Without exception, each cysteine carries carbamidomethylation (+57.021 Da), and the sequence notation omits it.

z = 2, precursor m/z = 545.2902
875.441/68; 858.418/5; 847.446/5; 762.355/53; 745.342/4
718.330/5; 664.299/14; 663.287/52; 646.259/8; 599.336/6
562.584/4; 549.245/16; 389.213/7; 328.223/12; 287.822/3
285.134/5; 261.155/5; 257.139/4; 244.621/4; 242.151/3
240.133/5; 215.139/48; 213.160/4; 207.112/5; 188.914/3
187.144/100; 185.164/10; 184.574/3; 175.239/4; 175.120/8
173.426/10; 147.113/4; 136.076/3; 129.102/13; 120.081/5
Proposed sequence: TLLVNCQNK
Match probability: 99%
Lower-ranked matches: none in contention
Mods: only the fixed ones
Molecular formula: C45H80N14O15S
Error: +0.9 ppm
Share of listed intensity explained: 80%
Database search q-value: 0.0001
Protein: TBC1 domain family member 15 (TBC1D15, Q8TC07)
Protein positions: 192-200
Measured neutral mass: 1088.566 Da
Identified fragments: 187.144 is a2, 875.441 is y7, 762.355 is y6, 663.287 is y5, 215.139 is b2, 549.245 is y4, 129.102 is y1-H2O, 328.223 is b3, 185.164 is internal LV-CO, 646.259 is y5-NH3, 389.213 is y3, 261.155 is y2, 858.418 is y7-NH3, 147.113 is y1, 213.160 is internal LV

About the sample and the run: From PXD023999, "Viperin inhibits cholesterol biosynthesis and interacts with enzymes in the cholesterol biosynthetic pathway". This one is from Homo sapiens. For digestion, trypsin was used. Spectra were acquired by HCD fragmentation; the instrument was Orbitrap Fusion.